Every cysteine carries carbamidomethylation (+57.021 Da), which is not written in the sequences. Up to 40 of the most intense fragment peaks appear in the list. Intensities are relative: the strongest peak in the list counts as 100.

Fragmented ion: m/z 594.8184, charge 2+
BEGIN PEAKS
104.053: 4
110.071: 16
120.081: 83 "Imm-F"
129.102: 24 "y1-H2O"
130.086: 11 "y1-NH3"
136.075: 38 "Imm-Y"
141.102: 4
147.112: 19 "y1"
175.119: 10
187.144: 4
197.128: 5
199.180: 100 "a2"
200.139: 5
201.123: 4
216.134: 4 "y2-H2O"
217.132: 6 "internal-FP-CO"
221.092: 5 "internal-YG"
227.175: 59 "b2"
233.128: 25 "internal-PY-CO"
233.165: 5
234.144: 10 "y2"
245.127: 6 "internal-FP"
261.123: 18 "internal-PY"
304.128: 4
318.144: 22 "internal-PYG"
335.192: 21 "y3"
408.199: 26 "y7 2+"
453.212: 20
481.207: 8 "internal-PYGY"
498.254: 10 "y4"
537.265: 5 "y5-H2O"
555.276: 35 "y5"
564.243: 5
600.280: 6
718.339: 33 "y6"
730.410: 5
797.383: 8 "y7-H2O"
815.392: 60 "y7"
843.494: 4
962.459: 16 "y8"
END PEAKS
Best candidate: LLFPYGYTSK
Reliability: 0.99
Modified residues: none
Formula: C59H85N11O15
Explained intensity: 86%
Bond coverage: 8 of 9
Observed mass: 1187.622 Da
Order taken from the database: none

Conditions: Organism of origin: Homo sapiens. Experimental condition: clinical group: histologically normal; time: adult; material: esophagus; extract: SDS-PAGE gel protein fractionation; method: gel fractionation, LTQ Orbitrap Velos; fraction: 12. Note that fragmentation was by HCD.